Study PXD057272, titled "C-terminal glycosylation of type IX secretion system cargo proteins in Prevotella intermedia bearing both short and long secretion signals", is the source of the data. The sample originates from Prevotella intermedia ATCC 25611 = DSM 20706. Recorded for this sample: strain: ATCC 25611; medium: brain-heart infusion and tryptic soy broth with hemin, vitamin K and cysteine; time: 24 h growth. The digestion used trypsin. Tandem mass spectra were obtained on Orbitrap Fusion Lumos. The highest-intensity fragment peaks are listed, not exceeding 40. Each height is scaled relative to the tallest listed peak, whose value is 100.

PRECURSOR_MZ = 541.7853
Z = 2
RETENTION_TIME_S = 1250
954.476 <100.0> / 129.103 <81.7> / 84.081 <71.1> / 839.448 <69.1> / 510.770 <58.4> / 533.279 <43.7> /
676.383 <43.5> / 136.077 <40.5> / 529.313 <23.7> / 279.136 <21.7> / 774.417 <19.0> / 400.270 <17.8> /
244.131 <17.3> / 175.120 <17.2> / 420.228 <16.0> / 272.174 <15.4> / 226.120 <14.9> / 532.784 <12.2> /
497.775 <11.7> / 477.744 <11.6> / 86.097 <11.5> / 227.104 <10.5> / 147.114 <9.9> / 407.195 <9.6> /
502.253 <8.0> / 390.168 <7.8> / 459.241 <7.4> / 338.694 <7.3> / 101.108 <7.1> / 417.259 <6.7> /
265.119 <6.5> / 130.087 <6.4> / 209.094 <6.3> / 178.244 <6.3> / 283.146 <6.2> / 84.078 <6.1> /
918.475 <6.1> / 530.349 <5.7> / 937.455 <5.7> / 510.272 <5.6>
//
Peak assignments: immonium K-NH3 at 84.081, a1+ at 101.108, immonium Y at 136.077, y1+ at 175.120, b2-H2O+ at 226.120, b2-NH3+ at 227.104, b2+ at 244.131, y2+ at 272.174, y5++ at 338.694, b3-NH3+ at 390.168, y3+ at 400.270, b3+ at 407.195, y6++ at 420.228, y7++ at 477.744, y4+ at 529.313, prec-H2O++ at 532.784, prec-NH3++ at 533.279, y5+ at 676.383, y6+ at 839.448, y7-NH3+ at 937.455, y7+ at 954.476
Candidate sequences:
1) KDYFEKPR 0.99
Modifications: none
Formula: C50H75N13O14
Theoretical neutral mass: 1081.5556 Da
Mass error: +0.4 ppm
Explained intensity: 66%
Cleavages seen: 7 of 7
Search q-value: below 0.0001
Measured neutral mass: 1081.556 Da